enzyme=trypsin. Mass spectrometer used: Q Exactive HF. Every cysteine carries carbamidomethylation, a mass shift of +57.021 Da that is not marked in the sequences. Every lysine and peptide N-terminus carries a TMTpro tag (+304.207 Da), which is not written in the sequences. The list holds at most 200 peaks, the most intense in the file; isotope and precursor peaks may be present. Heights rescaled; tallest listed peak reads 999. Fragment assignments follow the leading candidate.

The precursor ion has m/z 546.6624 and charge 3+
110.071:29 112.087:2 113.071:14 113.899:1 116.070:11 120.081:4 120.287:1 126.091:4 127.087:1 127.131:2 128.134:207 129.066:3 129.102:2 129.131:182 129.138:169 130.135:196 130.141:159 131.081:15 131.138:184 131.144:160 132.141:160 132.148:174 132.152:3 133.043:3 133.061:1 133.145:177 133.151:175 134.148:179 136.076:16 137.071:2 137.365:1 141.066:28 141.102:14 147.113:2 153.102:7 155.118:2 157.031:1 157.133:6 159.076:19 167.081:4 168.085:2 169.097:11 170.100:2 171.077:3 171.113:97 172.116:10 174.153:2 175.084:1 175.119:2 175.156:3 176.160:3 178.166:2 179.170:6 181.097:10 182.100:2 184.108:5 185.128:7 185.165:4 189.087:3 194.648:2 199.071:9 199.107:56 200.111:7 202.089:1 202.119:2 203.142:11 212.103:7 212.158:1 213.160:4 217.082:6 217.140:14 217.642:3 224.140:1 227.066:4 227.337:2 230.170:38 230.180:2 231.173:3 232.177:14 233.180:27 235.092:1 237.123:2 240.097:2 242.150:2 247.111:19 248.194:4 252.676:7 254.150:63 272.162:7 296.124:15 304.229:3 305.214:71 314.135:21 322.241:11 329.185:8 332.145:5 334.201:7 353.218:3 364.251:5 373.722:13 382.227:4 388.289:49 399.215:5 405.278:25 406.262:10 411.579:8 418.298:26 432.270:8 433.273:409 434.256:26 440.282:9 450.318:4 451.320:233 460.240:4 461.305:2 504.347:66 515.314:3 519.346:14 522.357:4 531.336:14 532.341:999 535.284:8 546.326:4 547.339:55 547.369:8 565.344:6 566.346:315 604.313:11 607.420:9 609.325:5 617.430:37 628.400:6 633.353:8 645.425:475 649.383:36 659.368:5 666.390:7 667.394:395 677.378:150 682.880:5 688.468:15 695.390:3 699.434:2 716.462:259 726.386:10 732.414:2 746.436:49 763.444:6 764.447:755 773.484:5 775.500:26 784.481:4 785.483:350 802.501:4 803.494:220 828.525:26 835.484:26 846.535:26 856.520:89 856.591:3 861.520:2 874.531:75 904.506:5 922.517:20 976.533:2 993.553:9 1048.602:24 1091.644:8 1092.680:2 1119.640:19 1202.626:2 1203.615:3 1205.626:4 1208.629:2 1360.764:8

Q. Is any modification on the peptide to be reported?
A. None.

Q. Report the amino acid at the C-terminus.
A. The residue is lysine (K).

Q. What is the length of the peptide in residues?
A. A total of 10 residues.

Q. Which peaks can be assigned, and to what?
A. b2 (532.341); y4 (764.447); b3 (645.425); b1 (433.273); y3 (667.394); b5-H2O (785.483); y2 (566.346); b4 (716.462); y1 (451.320); b5 (803.494); reporter ion (128.134); reporter ion (130.135); reporter ion (131.138); reporter ion (129.131); reporter ion (134.148); reporter ion (133.145); reporter ion (133.151); reporter ion (132.148); reporter ion (129.138); reporter ion (131.144); reporter ion (132.141); reporter ion (130.141); int PT-CO (171.113); b6-H2O (856.520); b6 (874.531); intact tag (305.214); a2 (504.347); int LAS-H2O (254.150); int PT (199.107); y4-H2O (746.436); a3 (617.430); y3-H2O (649.383); int AS-H2O (141.066); a5 (775.500); a6 (846.535); y5 (835.484); a1 (405.278); int PTD (314.135); y6 (922.517); int AS (159.076); int AS-CO (131.081); a4 (688.468); int PTD-H2O (296.124); int AP-CO (141.102); y4-H2O^2 (373.722); int AP (169.097); int PT-H2O (181.097); int PT-CO iso1 (172.116); int TD-H2O (199.071); y7 (993.553); int LA (185.128); y3^2 (334.201); int LAS (272.162); int PT iso1 (200.111); b3-NH3 (628.400); int TD (217.082); int LA-CO (157.133); y6-H2O (904.506); int VL-CO (185.165); int VL (213.160); b2-NH3 (515.314); int TD-CO (189.087); reporter ion (132.152); reporter ion (127.131); b4-NH3 (699.434); int PT-H2O iso1 (182.100); y7-NH3 (976.533); int AP iso1 (170.100)

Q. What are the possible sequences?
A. QVLASAPTDK - near certain

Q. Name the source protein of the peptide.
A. Pyrroline-5-carboxylate reductase 3 (Pycr3, Q5PQJ6), residues 37 to 46.

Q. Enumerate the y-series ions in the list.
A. y1, y2, y3, y4, y5, y6 and y7.